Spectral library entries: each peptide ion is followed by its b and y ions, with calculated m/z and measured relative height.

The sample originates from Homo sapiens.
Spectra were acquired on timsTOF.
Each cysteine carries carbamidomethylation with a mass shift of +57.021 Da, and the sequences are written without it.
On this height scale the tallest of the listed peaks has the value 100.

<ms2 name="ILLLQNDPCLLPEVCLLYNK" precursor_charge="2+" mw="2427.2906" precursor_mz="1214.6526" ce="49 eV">
<masses>650.39 810.42 810.47 1038.53 1135.58 1180.64 1248.67 1293.72 1618.83</masses>
<heights>100.0 63.0 50.0 65.0 69.0 48.0 54.0 37.0 64.0</heights>
<ann>"y5" "y6" "b7" "y8" "y9" "b10" "y10" "b11" "y13"</ann>
</ms2>

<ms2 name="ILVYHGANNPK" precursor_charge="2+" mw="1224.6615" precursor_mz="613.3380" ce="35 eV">
<masses>227.18 244.17 326.24 472.25 543.29 600.31 626.37 737.37 754.42 868.47 900.43 982.51 999.50 1079.56 1112.58</masses>
<heights>51.1 24.4 82.2 57.0 68.9 43.0 48.9 51.9 26.7 70.4 100.0 33.3 39.3 72.6 37.0</heights>
<ann>"b2" "y2" "b3" "y4" "y5" "y6" "b5" "y7" "b7" "b8" "y8" "b9" "y9" "b10" "y10"</ann>
</ms2>

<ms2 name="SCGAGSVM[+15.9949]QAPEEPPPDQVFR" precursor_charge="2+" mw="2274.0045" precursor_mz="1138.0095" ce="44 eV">
<masses>619.25 955.50 965.38 1084.54 1310.64 1381.67</masses>
<heights>90.9 93.9 78.8 56.1 100.0 42.4</heights>
<ann>"b7" "y8" "b10" "y9" "y11" "y12"</ann>
</ms2>

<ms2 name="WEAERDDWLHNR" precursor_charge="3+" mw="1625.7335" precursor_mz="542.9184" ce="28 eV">
<masses>270.16 289.16 316.13 363.20 387.17 394.17 426.22 451.69 516.21 539.30 544.73 556.27 620.79 656.31 669.80 672.31 720.83 725.38 787.34 840.41 902.36 955.44 1088.44 1201.53</masses>
<heights>65.3 48.8 59.1 78.7 36.8 53.6 38.5 16.5 25.1 35.4 44.7 13.4 44.7 51.9 24.4 19.2 100.0 25.8 16.5 26.5 16.5 13.4 17.5 19.6</heights>
<ann>"y4++" "y2" "b2" "y5++" "b3" "b6++" "y3" "b7++" "b4" "y4" "b8++" "y8++" "y9++" "y10++" "b10++" "b5" "y11++" "y5" "b6" "y6" "b7" "y7" "b8" "b9"</ann>
</ms2>

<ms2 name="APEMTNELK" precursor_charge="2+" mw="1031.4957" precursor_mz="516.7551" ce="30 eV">
<masses>260.20 298.14 503.28 530.23 604.33 644.27 735.37 773.31 864.41 886.40 961.47</masses>
<heights>54.3 30.4 39.1 50.0 91.3 34.2 100.0 34.8 62.5 66.3 56.5</heights>
<ann>"y2" "b3" "y4" "b5" "y5" "b6" "y6" "b7" "y7" "b8" "y8"</ann>
</ms2>

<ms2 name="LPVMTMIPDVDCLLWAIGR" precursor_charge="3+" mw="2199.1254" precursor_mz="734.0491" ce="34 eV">
<masses>345.22 416.26 602.34 673.34 707.86 715.42 786.43 828.51 988.54 998.50 1097.57 1103.57 1212.60 1372.63 1485.71</masses>
<heights>37.5 51.1 100.0 31.0 85.9 93.5 38.6 15.2 48.4 33.7 40.2 16.8 51.1 19.6 26.1</heights>
<ann>"y3" "y4" "y5" "b6" "y12++" "y6" "b7" "y7" "y8" "b9" "b10" "y9" "b11" "b12" "b13"</ann>
</ms2>

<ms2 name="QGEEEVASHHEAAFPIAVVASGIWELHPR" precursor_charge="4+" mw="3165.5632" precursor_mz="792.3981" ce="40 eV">
<masses>272.17 315.13 409.23 419.22 475.76 504.27 522.31 573.22 583.31 617.26 632.84 651.36 672.28 688.30 717.90 761.83 810.36 822.96 837.44 866.90 902.42 950.52 951.95 1001.49 1007.54 1094.57 1100.59 1165.57 1165.61 1264.68 1304.55 1363.75 1375.59 1434.79</masses>
<heights>90.5 63.3 28.4 100.0 85.2 38.5 76.3 24.9 55.6 70.4 84.6 50.9 63.9 34.3 71.6 39.6 38.5 84.0 76.3 39.6 97.7 14.8 32.5 31.4 93.5 47.9 56.2 47.3 27.2 33.1 23.1 16.0 53.3 24.3</heights>
<ann>"y2" "b3" "y3" "y6++" "y7++" "y8++" "y4" "b5" "y10++" "b11++" "y11++" "y5" "b6" "b13++" "y13++" "b14++" "b15++" "y15++" "y6" "b16++" "b17++" "y7" "b18++" "b19++" "y8" "y9" "y20++" "b23++" "y10" "y11" "b12" "y12" "b13" "y13"</ann>
</ms2>

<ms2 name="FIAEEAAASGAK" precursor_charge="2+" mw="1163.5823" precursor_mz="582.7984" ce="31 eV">
<masses>261.16 275.17 362.20 433.24 461.24 504.28 575.31 661.32 704.36 732.36 833.40 904.44 1017.52 1018.48</masses>
<heights>24.8 14.9 23.2 32.5 13.6 58.4 28.5 18.9 13.3 25.1 8.3 100.0 16.0 8.0</heights>
<ann>"b2" "y3" "y4" "y5" "b4" "y6" "y7" "b6" "y8" "b7" "y9" "y10" "y11" "b11"</ann>
</ms2>

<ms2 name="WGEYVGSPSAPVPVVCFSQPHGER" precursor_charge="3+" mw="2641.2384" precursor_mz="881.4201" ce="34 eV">
<masses>298.15 373.15 405.70 479.23 536.21 595.29 608.78 635.28 692.30 706.84 723.35 779.34 804.90 810.39 883.94 932.46 957.45 963.42 975.98 1004.49 1034.46 1054.02 1135.55 1216.55 1230.58 1412.67 1426.70 1685.80</masses>
<heights>42.3 82.4 40.8 85.2 39.4 84.5 36.6 66.9 42.3 55.6 19.0 36.6 98.6 73.2 43.7 95.8 38.7 70.4 57.0 100.0 26.8 88.7 44.4 22.5 45.8 29.6 35.9 23.9</heights>
<ann>"y5++" "b3" "y7++" "y8++" "b4" "y5" "y10++" "b5" "b6" "y12++" "y6" "b7" "y14++" "y7" "y16++" "y17++" "y8" "b9" "y18++" "y19++" "b10" "y20++" "y21++" "y10" "b12" "y12" "b14" "b16"</ann>
</ms2>

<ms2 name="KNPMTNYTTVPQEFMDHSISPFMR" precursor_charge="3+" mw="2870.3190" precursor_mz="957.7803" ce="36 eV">
<masses>471.24 487.75 550.28 572.29 575.78 637.31 684.32 750.40 752.86 837.43 861.39 950.44 961.45 974.49 1011.97 1017.96 1061.47 1089.51 1093.51 1150.56 1161.53 1201.05 1247.61 1283.59 1315.10 1372.12 1496.67</masses>
<heights>17.7 34.1 42.7 21.4 50.4 21.4 100.0 29.5 69.1 44.1 32.3 55.0 44.1 55.0 36.8 22.7 23.2 33.2 21.8 26.4 31.4 35.9 13.2 36.8 18.2 28.6 19.1</heights>
<ann>"b4" "y8++" "y4" "b5" "b10++" "y5" "y11++" "y6" "b13++" "y7" "y14++" "b8" "y16++" "y8" "y17++" "b17++" "b18++" "y9" "y18++" "b10" "b20++" "y20++" "b11" "b22++" "y22++" "y23++" "y12"</ann>
</ms2>

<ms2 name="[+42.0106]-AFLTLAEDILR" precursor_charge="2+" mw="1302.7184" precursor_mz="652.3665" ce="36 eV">
<masses>261.12 288.20 374.21 401.29 475.26 516.31 588.34 645.36 659.38 716.39 829.48 930.53 1043.61</masses>
<heights>87.7 31.9 19.0 60.1 85.9 39.3 36.8 50.3 43.6 65.6 55.2 100.0 62.6</heights>
<ann>"b2" "y2" "b3" "y3" "b4" "y4" "b5" "y5" "b6" "y6" "y7" "y8" "y9"</ann>
</ms2>

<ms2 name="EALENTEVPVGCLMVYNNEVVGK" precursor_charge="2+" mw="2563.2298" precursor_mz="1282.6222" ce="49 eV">
<masses>557.26 658.30 759.40 787.35 886.42 922.46 983.47 1265.66 1678.83</masses>
<heights>78.0 65.9 54.5 56.1 100.0 73.2 35.0 68.3 39.0</heights>
<ann>"b5" "b6" "y7" "b7" "b8" "y8" "b9" "y11" "y15"</ann>
</ms2>